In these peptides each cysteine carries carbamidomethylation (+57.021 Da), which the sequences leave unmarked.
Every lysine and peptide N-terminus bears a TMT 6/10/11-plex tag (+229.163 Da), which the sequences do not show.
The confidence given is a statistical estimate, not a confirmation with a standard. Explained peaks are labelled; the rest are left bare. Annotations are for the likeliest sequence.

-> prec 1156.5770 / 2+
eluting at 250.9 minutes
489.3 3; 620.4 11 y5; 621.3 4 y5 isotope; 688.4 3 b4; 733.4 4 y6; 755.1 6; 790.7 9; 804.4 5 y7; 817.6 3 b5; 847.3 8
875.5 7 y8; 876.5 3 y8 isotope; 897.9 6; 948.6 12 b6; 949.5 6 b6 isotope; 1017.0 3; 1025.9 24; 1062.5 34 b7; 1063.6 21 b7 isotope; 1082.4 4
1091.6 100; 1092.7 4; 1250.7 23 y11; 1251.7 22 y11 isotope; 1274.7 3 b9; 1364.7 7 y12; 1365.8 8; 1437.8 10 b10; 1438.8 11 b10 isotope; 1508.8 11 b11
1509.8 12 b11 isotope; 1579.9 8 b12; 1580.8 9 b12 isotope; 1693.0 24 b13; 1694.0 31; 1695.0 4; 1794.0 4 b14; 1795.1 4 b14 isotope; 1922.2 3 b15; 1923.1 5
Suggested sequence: LLTMEMNPDYAAITQQML - 0.99
PTMs: only the fixed ones
Elemental formula: C98[13C]4H167N22[15N]O31S3
Monoisotopic mass: 2311.1465 Da
Cleavages seen: 11 of 17
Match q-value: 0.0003
Protein: Catechol O-methyltransferase (Comt, P22734)
Protein's organism: Rattus norvegicus
Specificity: one end was not made by the enzyme
Residues whose order the peaks leave open: L1-M4, P8-D9, Q16-L18

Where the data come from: The material is from Rattus norvegicus. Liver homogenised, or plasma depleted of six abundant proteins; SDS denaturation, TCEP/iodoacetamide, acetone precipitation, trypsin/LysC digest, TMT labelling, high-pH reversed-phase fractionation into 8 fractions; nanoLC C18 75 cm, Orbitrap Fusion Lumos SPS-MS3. The sample: strain: Han Wistar (RjHan:WI); time: 12 weeks on diet; diet: CDAA and CSAA animals mixed in one TMT plex. Cleaved with trypsin. How were the spectra acquired? On Orbitrap Fusion Lumos, using CID. Fragments were measured at unit resolution, so match them within 0.5 m/z.